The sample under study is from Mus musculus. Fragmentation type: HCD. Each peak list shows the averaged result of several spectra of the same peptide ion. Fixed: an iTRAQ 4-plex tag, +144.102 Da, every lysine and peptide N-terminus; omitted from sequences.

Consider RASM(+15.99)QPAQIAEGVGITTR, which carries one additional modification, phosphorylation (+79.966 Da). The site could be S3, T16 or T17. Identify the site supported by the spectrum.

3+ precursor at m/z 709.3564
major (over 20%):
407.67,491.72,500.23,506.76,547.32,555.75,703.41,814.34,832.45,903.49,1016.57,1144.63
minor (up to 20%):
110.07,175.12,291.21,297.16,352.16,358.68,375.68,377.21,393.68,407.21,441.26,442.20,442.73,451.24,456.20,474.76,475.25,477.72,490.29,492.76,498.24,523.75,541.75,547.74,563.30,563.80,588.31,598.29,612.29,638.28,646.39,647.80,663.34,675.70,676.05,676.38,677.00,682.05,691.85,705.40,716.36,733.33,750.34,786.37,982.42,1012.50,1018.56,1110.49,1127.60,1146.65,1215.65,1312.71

Ion evidence (b8^2 at 555.75, y7 at 703.41 and y9 at 903.49) fits S3, not T16. The fragment evidence, b8^2 at 555.75, y7 at 703.41 and y9 at 903.49, agrees with S3 but not with T17. It is on S3, making the peptide RAS(+79.97)M(+15.99)QPAQIAEGVGITTR.

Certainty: firm
Ions assigned:
* 175.12 = y1
* 297.16 = int(QPA)
* 358.68 = b5-H3PO4^2
* 377.21 = y3
* 407.21 = b6-H3PO4^2
* 407.67 = b5^2
* 441.26 = b3-H3PO4
* 442.73 = b7-H3PO4^2
* 456.20 = b6^2
* 490.29 = y4
* 491.72 = b7^2
* 506.76 = b8-H3PO4^2
* 547.32 = y5
* 555.75 = b8^2
* 563.30 = b9-H3PO4^2
* 563.80 = b9-H3PO4^2 iso1
* 588.31 = b4-H3PO4
* 612.29 = b9^2
* 646.39 = y6
* 663.34 = b11-H3PO4^2
* 691.85 = b12-H3PO4^2
* 703.41 = y7
* 716.36 = b5-H3PO4
* 750.34 = b5-CH4SO
* 814.34 = b5
* 832.45 = y8
* 903.49 = y9
* 982.42 = b7
* 1012.50 = b8-H3PO4
* 1016.57 = y10
* 1110.49 = b8
* 1127.60 = y11-NH3
* 1144.63 = y11
* 1312.71 = y13